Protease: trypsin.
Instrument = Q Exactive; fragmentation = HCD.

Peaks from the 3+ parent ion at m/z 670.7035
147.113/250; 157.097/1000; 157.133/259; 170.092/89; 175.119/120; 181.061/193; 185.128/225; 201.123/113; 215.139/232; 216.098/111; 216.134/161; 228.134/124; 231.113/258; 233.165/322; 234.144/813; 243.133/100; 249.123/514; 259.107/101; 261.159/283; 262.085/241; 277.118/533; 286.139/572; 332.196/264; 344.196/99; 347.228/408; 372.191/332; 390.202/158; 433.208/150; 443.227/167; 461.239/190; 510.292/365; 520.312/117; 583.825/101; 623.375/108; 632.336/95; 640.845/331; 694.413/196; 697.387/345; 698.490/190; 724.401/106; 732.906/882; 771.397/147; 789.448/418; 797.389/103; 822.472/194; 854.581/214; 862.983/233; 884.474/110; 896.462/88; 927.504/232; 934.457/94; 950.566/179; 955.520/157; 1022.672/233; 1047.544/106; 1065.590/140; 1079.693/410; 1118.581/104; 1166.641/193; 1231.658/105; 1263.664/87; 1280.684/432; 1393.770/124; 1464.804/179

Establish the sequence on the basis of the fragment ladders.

Since the precursor at m/z 670.7035 has charge 3+, its neutral mass is 2009.089 Da.

y series, C-terminal residue first, counted from water plus a proton (19.018):
y1 147.113: +128.095 = K
y2 234.144: +87.031 = S
y3 347.228: +113.084 = L/I
y4 510.292: +163.064 = Y
y5 623.375: +113.083 = L/I
y6 694.413: +71.038 = A
y7 822.472: +128.059 = Q
y8 950.566: +128.094 = K
y9 1065.590: +115.024 = D
y10 1166.641: +101.051 = T
y11 1280.684: +114.043 = N
y12 1393.770: +113.086 = L/I
y13 1464.804: +71.034 = A
MH+ - last y ion: 545.29 = an unresolved gap

Starting from a proton (1.007), the b series reads from the N-terminus:
b? 157.097: +156.090 = a gap that could be R, or G + V
b? 286.139: +129.042 = E
b? 433.208: +147.069 = F

Between the cleavages of b 433.208 and y 1464.804, by the precursor mass: 113.09 = L/I

Putting the steps together: [156.090 Da]EFLALNTDKQALYLSK. This is not a full sequence. L stands for leucine or isoleucine, which have the same mass.

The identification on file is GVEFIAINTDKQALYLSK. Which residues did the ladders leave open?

156.090 = GV (calculated 156.090)
Total: 2009.083 Da calculated, 2009.089 Da from the precursor.

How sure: 99%
Identified fragments:
b2: 157.097
y13^2+: 732.906
y2: 234.144
b3: 286.139
internal EF: 277.118
internal EF-CO: 249.123
y11: 1280.684
y14^2+: 789.448
y3: 347.228
y4: 510.292
y12^2+: 697.387
internal EFI-H2O: 372.191
y11^2+: 640.845
internal FI-CO: 233.165
internal FI: 261.159
internal FIA: 332.196
internal IA-CO: 157.133
y1: 147.113
y15^2+: 862.983
y16^2+: 927.504
internal IA: 185.128
y6: 694.413
y7: 822.472
y10: 1166.641
internal EFIA: 461.239
y13: 1464.804
y8: 950.566
internal DKQA: 443.227
y2-H2O: 216.134
internal EFI: 390.202
b4: 433.208
y9: 1065.590
y12: 1393.770
internal IN: 228.134
internal LS: 201.123
internal NT: 216.098
y5: 623.375
y10^2+: 583.825
internal EF-H2O: 259.107
y11-NH3^2+: 632.336
y11-NH3: 1263.664